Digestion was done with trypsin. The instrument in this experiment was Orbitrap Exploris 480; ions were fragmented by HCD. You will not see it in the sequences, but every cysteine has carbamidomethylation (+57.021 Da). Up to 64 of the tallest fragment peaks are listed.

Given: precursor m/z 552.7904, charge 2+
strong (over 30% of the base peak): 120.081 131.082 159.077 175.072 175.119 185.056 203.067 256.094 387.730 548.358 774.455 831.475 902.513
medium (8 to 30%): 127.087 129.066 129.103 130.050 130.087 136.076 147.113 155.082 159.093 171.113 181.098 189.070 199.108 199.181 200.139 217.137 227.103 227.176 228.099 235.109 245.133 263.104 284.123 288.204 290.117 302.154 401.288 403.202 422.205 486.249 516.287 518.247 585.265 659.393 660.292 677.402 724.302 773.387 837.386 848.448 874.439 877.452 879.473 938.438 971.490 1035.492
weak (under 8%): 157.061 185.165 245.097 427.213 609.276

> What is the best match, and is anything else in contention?
DSAGPEFLIR
ID confidence: 0.99

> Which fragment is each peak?
120.081	imm F
127.087	internal GP-CO
129.066	internal AG
131.082	internal SA-CO
155.082	internal GP
159.077	internal SA
175.072	a2
175.119	y1
185.056	b2-H2O
199.108	internal PE-CO
199.181	internal LI-CO
203.067	b2
227.103	internal PE
227.176	internal LI
256.094	b3-H2O
284.123	internal GPE
288.204	y2
387.730	y6^2
401.288	y3
548.358	y4
659.393	y5-H2O
677.402	y5
774.455	y6
831.475	y7
902.513	y8

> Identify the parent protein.
Carboxylic ester hydrolase (100144572, B1Q137), residues 133 to 142.

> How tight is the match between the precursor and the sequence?
Computed m/z 552.7878, giving +4.6 ppm error.